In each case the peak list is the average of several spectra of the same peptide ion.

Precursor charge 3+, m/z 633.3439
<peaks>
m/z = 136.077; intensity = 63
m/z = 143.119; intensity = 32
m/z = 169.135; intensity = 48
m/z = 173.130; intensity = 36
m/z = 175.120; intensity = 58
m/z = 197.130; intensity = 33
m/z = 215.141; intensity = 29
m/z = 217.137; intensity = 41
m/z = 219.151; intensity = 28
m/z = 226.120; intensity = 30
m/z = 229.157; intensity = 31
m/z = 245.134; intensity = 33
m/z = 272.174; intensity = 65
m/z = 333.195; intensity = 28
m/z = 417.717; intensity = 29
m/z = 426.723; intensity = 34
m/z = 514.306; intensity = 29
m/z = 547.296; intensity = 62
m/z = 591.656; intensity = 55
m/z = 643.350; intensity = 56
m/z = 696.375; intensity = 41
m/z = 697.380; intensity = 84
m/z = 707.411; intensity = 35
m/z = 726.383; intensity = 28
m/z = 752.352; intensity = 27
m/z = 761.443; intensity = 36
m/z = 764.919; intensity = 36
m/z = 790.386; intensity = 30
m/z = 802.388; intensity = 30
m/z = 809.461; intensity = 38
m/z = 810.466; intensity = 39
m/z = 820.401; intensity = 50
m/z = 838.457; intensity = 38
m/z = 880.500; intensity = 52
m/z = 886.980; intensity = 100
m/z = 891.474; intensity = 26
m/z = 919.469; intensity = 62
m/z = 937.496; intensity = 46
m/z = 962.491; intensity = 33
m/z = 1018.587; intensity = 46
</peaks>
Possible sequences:
#1 VNREGYTVVALSLYWK: 0.90
Modified residues: none; Theoretical neutral mass: 1897.0098 Da; Taxon: Escherichia coli
Peaks accounted for: 136.08 imm Y | 333.20 y2 | 696.38 y5 | 802.39 b7-H2O | 809.46 y6 | 810.47 y6 isotope | 820.40 b7 | 880.50 y7 | 891.47 y15-NH3++ | 919.47 b8

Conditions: The origin of the sample is Escherichia coli. The technique used to fragment the peptides was HCD.